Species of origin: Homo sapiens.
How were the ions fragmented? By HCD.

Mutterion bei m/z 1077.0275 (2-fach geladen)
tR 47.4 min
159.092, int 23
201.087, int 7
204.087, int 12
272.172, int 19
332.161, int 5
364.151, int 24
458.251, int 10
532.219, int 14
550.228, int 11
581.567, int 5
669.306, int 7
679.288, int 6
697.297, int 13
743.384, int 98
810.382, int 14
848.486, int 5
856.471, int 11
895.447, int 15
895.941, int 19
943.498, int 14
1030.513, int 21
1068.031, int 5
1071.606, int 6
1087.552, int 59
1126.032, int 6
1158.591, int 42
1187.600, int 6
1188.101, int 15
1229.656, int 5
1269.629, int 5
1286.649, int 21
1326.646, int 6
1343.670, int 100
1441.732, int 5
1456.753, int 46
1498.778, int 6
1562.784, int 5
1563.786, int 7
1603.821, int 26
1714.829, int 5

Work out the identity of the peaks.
{"y13": 1343.670, "y6": 743.384, "y10": 1087.552, "y14": 1456.753, "y11": 1158.591, "y15": 1603.821, "b3": 364.151, "imm. W": 159.092, "y12": 1286.649, "y16(2+)+i": 895.941, "y2": 272.172, "y16(2+)": 895.447, "b6": 810.382, "b4-H2O": 532.219, "y8": 943.498, "b5": 697.297, "y7": 856.471, "b4": 550.228, "y3": 458.251, "a5": 669.306, "b2": 201.087, "b5-H2O": 679.288, "y13-NH3": 1326.646, "precursor-H2O(2+)": 1068.031, "y12-NH3": 1269.629}

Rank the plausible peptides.
EAYWFLGQAGSSIPSTWPR (high)

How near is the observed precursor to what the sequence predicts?
The computed m/z is 1077.0262; the error is therefore +1.2 ppm.